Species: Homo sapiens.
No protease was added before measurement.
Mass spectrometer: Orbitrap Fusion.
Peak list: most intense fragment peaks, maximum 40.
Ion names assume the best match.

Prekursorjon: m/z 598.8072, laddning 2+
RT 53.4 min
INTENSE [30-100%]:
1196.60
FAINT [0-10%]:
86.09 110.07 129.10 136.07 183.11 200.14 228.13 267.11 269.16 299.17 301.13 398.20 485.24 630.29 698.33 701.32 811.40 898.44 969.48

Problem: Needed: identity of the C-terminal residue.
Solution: L/I (leucine or isoleucine).

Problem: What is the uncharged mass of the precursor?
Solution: 1195.600 Da, the result of (m/z minus 1.00728) times 2.

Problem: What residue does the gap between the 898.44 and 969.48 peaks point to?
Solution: The residue matching the gap of 71.04 is alanine (A), residue mass 71.04.

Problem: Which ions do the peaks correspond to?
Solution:
* 86.09 = immonium L/I
* 110.07 = immonium H
* 136.07 = immonium Y
* 200.14 = a2
* 228.13 = b2
* 269.16 = y2
* 299.17 = b3
* 398.20 = y3
* 485.24 = y8(2+)
* 698.33 = y5
* 811.40 = y6
* 898.44 = y7
* 969.48 = y8
* 1196.60 = parent

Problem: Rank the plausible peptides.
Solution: NLASIYHEHL (confidence 99%)

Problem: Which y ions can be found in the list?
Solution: y2, y3, y5, y6, y7 and y8.

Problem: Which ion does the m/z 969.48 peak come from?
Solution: m/z 969.48 is labelled y8, which refers to the last 8 residues (ASIYHEHL), charge 1+.

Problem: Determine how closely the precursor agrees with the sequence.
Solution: The calculated value is m/z 598.8066, and the resulting error is +1.1 ppm.

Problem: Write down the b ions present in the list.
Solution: b2 and b3.